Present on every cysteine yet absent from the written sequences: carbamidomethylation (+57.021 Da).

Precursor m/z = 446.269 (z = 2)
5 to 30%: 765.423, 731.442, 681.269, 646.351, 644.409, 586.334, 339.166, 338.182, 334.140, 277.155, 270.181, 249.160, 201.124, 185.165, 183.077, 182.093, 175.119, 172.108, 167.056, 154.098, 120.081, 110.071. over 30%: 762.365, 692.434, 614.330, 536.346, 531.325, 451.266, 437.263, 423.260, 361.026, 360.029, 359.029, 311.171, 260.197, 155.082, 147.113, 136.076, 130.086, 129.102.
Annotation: y_1 = 147.113, y_2 = 260.197, y_3 = 423.260, y_4 = 536.346, y_6 = 692.434, y_1-H2O = 129.102, y_1-NH3 = 130.086, b_2-H2O = 182.093, b_2-NH3 = 183.077, b_4-H2O = 338.182, b_4-NH3 = 339.166, b_5-H2O = 451.266, b_6-H2O = 614.330, a_2 = 172.108, p-H2O(2+) = 437.263, internal-IY-CO = 249.160, internal-GVI = 270.181, internal-IY = 277.155, imm. Y = 136.076
Hits: {"QAGVIYLK": "secure"}
Modified residues: none | Molecular formula: C42H70N10O11 | Matched intensity: 59% | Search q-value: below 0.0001 | Species: Mus musculus | Measured neutral mass: 890.523 Da

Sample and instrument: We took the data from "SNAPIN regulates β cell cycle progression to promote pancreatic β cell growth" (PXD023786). Organism: Mus musculus. Experimental condition: strain: Min6; material: pancreatic beta cell line cells; treatment: anti-Flag pull-down; extract: Flag immunoprecipitation eluate. enzyme=trypsin. The mass spectrometer used was Orbitrap Fusion Lumos, with HCD as the fragmentation method.